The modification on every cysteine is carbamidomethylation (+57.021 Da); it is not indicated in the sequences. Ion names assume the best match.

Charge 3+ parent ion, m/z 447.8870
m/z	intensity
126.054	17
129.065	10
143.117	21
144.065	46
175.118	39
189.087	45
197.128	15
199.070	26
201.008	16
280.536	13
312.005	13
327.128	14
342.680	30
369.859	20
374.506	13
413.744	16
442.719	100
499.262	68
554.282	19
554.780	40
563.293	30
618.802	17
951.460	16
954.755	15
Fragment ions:
175.12	y1 +R
342.68	y5^2
442.72	y7^2 +AE
499.26	y8^2 +I
563.29	y9^2 +Q
554.28	y9-H2O^2
554.78	y9-NH3^2
199.07	b2-H2O
327.13	b3-H2O
189.09	a2
Best match: DTQIAETHRDR
Assignment confidence: confident
Mods: none
Chemical formula: C53H88N20O21
Calculated monoisotopic mass: 1340.6433 Da
Precursor mass error: -3.1 ppm
Explained intensity: 62%
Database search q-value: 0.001
Source protein: Band 7 protein (Fjoh_0860, A5FLN0)
Protein's organism: Flavobacterium johnsoniae
Observed mass: 1340.639 Da

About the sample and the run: Species of origin: Flavobacterium johnsoniae UW101. Experimental condition: strain: UW101; extract: SDS-PAGE gel bands, trypsin digest. The protease used was trypsin. Mass spectrometer: Orbitrap Fusion Lumos.